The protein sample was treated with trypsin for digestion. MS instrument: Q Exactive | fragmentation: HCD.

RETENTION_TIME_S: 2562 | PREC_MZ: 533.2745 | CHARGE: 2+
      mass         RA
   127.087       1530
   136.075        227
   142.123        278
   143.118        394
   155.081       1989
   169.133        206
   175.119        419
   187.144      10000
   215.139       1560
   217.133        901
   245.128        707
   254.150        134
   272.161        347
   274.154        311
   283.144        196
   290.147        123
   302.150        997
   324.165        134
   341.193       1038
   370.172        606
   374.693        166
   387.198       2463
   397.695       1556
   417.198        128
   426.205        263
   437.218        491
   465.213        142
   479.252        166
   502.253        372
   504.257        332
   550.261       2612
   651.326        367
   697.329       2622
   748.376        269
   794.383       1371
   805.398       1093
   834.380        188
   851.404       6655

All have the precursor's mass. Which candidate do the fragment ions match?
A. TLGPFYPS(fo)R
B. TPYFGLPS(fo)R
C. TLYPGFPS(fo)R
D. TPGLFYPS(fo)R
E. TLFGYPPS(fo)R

A = TLGPFYPS(fo)R.

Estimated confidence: very likely, 90%
Fragment ions:
| m/z | ion |
|---|---|
| 175.119 | y1 |
| 290.147 | y2 |
| 387.198 | y3 |
| 550.261 | y4 |
| 697.329 | y5 |
| 794.383 | y6 |
| 397.695 | y6^2 |
| 851.404 | y7 |
| 426.205 | y7^2 |
| 215.139 | b2 |
| 272.161 | b3 |
| 370.172 | y3-17 |
| 834.380 | y7-17 |
| 417.198 | y7-18^2 |
| 254.150 | b3-18 |
| 187.144 | a2 |
| 127.087 | GP-28 internal |
| 155.081 | GP internal |
| 217.133 | PF-28 internal |
| 245.128 | PF internal |
| 302.150 | GPF internal |
| 465.213 | GPFY internal |
| 136.075 | imm. Y |